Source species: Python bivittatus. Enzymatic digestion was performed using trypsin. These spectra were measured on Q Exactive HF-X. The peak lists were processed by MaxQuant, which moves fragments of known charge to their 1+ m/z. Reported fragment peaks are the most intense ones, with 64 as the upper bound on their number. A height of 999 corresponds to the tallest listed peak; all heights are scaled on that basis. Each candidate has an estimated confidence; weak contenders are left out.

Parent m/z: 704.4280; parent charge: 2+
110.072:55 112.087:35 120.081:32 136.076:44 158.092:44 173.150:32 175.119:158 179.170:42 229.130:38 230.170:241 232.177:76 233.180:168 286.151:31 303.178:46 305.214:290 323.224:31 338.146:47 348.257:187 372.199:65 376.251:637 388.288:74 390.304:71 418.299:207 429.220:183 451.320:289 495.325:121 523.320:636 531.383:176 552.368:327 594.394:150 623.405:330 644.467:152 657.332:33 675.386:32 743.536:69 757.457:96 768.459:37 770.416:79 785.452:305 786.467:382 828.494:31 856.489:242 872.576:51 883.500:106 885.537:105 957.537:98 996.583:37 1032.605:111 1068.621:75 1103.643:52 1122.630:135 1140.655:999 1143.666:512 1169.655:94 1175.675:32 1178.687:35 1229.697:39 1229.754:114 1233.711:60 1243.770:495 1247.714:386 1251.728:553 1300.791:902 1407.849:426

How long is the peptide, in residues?
7 amino acid residues.

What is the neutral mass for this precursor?
The calculation (m/z − 1.00728) × 2 returns 1406.841 Da.

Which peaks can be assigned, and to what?
451.320,y1
552.368,y2
623.405,y3
786.467,y4
885.537,y5
1032.605,y6
376.251,b1
523.320,b2
785.452,b4
856.489,b5
957.537,b6
768.459,y4-H2O
348.257,a1
495.325,a2
594.394,a3
757.457,a4
828.494,a5
1407.849,parent
120.081,immonium F
136.076,immonium Y
305.214,cleaved tag

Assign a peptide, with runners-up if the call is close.
[TMTpro]-AFVYATK[TMTpro]
Estimated confidence: very strong

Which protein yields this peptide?
Large ribosomal subunit protein bL20m (MRPL20, A0A9F2QXN7), residues 49 to 55.